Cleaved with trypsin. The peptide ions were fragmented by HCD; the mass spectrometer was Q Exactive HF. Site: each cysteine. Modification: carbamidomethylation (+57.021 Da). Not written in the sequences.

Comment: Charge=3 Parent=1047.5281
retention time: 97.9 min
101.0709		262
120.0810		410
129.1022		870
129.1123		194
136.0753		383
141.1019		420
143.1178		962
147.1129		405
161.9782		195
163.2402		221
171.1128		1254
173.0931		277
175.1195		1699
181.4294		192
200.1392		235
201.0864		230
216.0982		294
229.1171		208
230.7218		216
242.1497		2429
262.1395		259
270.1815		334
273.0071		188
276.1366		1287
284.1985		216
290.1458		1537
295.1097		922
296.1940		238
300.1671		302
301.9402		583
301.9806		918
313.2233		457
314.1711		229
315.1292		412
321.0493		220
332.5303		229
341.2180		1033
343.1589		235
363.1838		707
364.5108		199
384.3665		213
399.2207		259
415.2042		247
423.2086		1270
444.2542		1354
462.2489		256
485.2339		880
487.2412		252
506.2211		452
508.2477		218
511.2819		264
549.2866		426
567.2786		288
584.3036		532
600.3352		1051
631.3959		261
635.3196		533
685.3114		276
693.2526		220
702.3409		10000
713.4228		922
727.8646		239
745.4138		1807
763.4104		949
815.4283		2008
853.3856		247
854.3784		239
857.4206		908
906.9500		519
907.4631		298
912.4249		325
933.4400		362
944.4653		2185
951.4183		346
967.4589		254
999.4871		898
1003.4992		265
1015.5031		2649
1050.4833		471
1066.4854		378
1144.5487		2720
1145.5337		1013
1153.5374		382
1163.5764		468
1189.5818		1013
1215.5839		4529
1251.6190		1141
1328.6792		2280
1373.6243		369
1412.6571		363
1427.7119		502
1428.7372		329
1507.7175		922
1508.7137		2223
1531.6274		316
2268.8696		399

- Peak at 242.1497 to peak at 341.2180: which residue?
  Between the peaks lies a gap of 99.0683, matching valine (V), for which the residue mass is 99.0684.

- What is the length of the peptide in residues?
  30 residues.

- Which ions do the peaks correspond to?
  175.12 -> y1, 290.15 -> y2, 506.22 -> y4, 702.34 -> y6, 815.43 -> y7, 944.47 -> y8, 1015.50 -> y9, 508.25 -> y9^2+, 1144.55 -> y10, 1215.58 -> y11, 1328.68 -> y12, 1189.58 -> y23^2+, 171.11 -> b2, 242.15 -> b3, 341.22 -> b4, 635.32 -> b6, 763.41 -> b7, 857.42 -> b17^2+, 906.95 -> b18^2+, 1163.58 -> b23^2+, 685.31 -> y6-NH3, 343.16 -> y6-NH3^2+, 745.41 -> b7-H2O, 143.12 -> a2, 313.22 -> a4, 173.09 -> internal AE-CO, 201.09 -> internal AE, 276.14 -> internal M[+15.9949]K, 284.20 -> internal LAV, 295.11 -> internal FM[+15.9949], 314.17 -> internal IAE, 399.22 -> internal DVIA, 423.21 -> internal FM[+15.9949]K, 120.08 -> immonium F, 129.11 -> immonium R

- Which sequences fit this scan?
  GLAVFM[+15.9949]KPPPPEFGGGDVIAEAEIPVTDDR (prob. 0.99)

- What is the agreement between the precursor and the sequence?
  theoretical_mz=1047.5251; error=+2.8 ppm.

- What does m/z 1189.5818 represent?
  m/z 1189.5818, ion y23^2+, the last 23 residues (PPPPEFGGGDVIAEAEIPVTDDR), charge 2+.

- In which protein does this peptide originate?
  Protein DMP9 (DMP9, Q9FK96), residues 141 to 170.

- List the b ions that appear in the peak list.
  b2, b3, b4, b6, b7, b17, b18 and b23.